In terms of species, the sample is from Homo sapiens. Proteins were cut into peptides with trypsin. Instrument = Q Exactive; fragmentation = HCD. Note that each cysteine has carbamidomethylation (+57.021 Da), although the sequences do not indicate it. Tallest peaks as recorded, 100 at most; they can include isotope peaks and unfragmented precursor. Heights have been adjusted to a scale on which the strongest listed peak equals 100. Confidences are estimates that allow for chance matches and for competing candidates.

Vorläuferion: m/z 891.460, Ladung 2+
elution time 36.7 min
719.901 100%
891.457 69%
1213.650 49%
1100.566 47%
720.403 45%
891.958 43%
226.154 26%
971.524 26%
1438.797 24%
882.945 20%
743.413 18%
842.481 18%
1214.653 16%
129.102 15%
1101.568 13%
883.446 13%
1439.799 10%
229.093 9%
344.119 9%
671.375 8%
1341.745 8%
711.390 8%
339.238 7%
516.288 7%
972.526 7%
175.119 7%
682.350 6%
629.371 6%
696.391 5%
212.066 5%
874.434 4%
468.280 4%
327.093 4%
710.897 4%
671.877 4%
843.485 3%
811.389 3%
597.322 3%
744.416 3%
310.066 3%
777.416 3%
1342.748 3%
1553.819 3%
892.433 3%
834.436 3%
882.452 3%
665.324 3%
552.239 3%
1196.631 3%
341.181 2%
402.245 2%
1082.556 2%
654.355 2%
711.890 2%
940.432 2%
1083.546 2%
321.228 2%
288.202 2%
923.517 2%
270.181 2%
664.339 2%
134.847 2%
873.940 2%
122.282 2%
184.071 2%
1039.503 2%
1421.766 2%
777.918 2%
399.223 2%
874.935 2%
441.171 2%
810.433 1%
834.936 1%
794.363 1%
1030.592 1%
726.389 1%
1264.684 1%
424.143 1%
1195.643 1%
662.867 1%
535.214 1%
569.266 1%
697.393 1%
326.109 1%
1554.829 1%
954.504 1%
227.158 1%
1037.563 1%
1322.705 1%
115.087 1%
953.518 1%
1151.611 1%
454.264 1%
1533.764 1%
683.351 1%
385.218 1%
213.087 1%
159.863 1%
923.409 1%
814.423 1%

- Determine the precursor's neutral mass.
  Subtract 1.00728 from the m/z and multiply the result by 2: 1780.905 Da.

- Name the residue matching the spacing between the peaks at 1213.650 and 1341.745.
  Here the gap is 128.095, a match for lysine (K) with its residue mass of 128.095.

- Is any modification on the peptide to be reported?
  No.

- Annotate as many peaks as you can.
  y1 175.119
b2-NH3 212.066
internal DP 213.087
internal PK 226.154
internal PK iso1 227.158
b2 229.093
y2 288.202
b3-H2O 326.109
b3-NH3 327.093
internal PKL 339.238
internal DPK 341.181
b3 344.119
y3-NH3 385.218
y3 402.245
b4-NH3 424.143
b4 441.171
internal DPKL 454.264
internal PKLE 468.280
y4 516.288
b5-NH3 552.239
b5 569.266
internal PKLEE 597.322
y5 629.371
a6 654.355
y11-NH3^2 662.867
b6-H2O 664.339
b6-NH3 665.324
y11^2 671.375
y11^2 iso1 671.877
b6 682.350
b6 iso1 683.351
internal PKLEEV 696.391
internal PKLEEV iso1 697.393
y12-H2O^2 710.897
y12-NH3^2 711.390
y12-NH3^2 iso1 711.890
y12^2 719.901
y12^2 iso1 720.403
y6-NH3 726.389
y6 743.413
y6 iso1 744.416
y13^2 777.416
y13^2 iso1 777.918
b7-NH3 794.363
b7 811.389
y14^2 834.436
y14^2 iso1 834.936
y7 842.481
y7 iso1 843.485
precursor-H2O^2 882.452
precursor-NH3^2 882.945
precursor-NH3^2 iso1 883.446
precursor^2 891.457
precursor^2 iso1 891.958
b8-NH3 923.409
b8 940.432
y8-H2O 953.518
y8-NH3 954.504
y8 971.524
y8 iso1 972.526
b9 1039.503
y9-H2O 1082.556
y9-NH3 1083.546
y9 1100.566
y9 iso1 1101.568
y10-H2O 1195.643
y10-NH3 1196.631
y10 1213.650
y10 iso1 1214.653
y11 1341.745
y11 iso1 1342.748
y12-NH3 1421.766
y12 1438.797
y12 iso1 1439.799
y13 1553.819
y13 iso1 1554.829

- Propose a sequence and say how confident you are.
  NNDPKLEEVNLNNIR
Probability: 0.99

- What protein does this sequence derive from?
  Tropomodulin-1 (TMOD1, P28289), residues 192 to 206.

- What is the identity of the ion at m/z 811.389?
  For m/z 811.389, the assignment is b7: the first 7 residues (NNDPKLE), charge 1+.